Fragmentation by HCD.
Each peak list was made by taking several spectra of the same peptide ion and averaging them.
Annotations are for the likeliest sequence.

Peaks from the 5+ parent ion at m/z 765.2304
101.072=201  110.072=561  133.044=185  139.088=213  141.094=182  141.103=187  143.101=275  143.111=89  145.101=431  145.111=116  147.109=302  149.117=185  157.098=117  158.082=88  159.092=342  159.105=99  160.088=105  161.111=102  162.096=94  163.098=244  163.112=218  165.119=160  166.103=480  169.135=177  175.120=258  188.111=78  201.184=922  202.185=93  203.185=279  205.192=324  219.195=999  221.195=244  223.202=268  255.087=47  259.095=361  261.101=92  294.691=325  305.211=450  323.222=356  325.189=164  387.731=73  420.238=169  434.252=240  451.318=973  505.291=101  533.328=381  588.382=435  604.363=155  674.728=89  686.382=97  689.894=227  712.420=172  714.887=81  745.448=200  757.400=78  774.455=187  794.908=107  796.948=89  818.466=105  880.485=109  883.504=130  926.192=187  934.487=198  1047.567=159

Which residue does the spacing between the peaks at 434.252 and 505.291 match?
Gap 71.039: alanine (A), residue mass 71.037.

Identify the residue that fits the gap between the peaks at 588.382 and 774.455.
The residue matching the gap of 186.073 is tryptophan (W), residue mass 186.079.

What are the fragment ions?
| m/z | ion |
|---|---|
| 451.318 | y1 |
| 588.382 | y2 |
| 294.691 | y2^2 |
| 774.455 | y3 |
| 387.731 | y3^2 |
| 934.487 | y4 |
| 1047.567 | y5 |
| 686.382 | y8^2 |
| 714.887 | y9^2 |
| 794.908 | y10^2 |
| 434.252 | b1 |
| 505.291 | b2 |
| 533.328 | b5^2 |
| 689.894 | b8^2 |
| 604.363 | b9^3 |
| 674.728 | b11^3 |
| 712.420 | b12^3 |
| 745.448 | b13^3 |
| 325.189 | internal PNL |
| 101.072 | immonium Q |
| 110.072 | immonium H |
| 133.044 | immonium C(cam) |
| 159.092 | immonium W |
| 305.211 | cleaved tag |

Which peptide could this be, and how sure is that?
{"[iTRAQ8plex]-EAAGK[iTRAQ8plex]PTDK[iTRAQ8plex]PNLVC[Carbamidomethyl]GPVQIC[Carbamidomethyl]WHK[iTRAQ8plex]": "99%"}

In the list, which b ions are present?
b1, b2, b5, b8, b9, b11, b12 and b13.

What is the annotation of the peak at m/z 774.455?
Identity of m/z 774.455: y3 - the last 3 residues (WHK), charge 1+.

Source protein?
Glutamate decarboxylase alpha (gadA, P69908), residues 146 to 168 (other genes whose proteins hold it: 1).